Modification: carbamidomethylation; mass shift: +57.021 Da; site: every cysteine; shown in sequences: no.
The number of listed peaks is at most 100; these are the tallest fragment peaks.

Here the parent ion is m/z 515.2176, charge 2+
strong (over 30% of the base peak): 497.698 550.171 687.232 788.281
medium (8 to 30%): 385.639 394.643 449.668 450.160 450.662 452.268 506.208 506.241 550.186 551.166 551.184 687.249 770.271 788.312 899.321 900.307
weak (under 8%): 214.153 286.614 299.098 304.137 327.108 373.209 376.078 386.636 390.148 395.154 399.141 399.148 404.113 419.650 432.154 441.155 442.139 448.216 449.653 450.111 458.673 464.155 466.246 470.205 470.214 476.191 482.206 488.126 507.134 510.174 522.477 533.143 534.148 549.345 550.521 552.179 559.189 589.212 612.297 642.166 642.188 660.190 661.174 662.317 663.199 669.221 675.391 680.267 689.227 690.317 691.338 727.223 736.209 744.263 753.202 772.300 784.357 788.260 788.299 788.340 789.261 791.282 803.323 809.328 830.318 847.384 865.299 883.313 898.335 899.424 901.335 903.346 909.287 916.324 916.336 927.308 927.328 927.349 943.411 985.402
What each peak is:
- 390.148: y2 +Y(+79.97)K
- 550.171: y3 +C
- 687.232: y4 +H
- 788.281: y5 +T
- 394.643: y5^2
- 916.336: y6 +Q
- 458.673: y6^2
- 883.313: b6
- 533.143: y3-17
- 669.221: y4-18
- 770.271: y5-18
- 385.639: y5-18^2
- 898.335: y6-18
- 899.321: y6-17
- 449.668: y6-18^2
- 450.160: y6-17^2
- 865.299: b6-18
- 214.153: a2
- 506.208: precursor-18^2
- 450.662: y6-17^2 isotope
Sequence: LQTHCY(+79.97)K 99%
Elemental formula: C41H65N12O15PS | Monoisotopic mass: 1028.4151 Da | Explained intensity: 46% | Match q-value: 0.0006 | From protein: Non-structural maintenance of chromosomes element 1 homolog (NSMCE1, Q8WV22) | Location: 36-42 | Taxon: Homo sapiens | Precursor neutral mass: 1028.421 Da | Residues the ladder does not order: none

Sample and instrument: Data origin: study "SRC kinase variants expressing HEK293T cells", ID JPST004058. The sample was prepared from Homo sapiens. Sample details: strain: HEK293T; material: cell lysate; extract: TiO2 phosphopeptide enrichment. Enzyme: trypsin.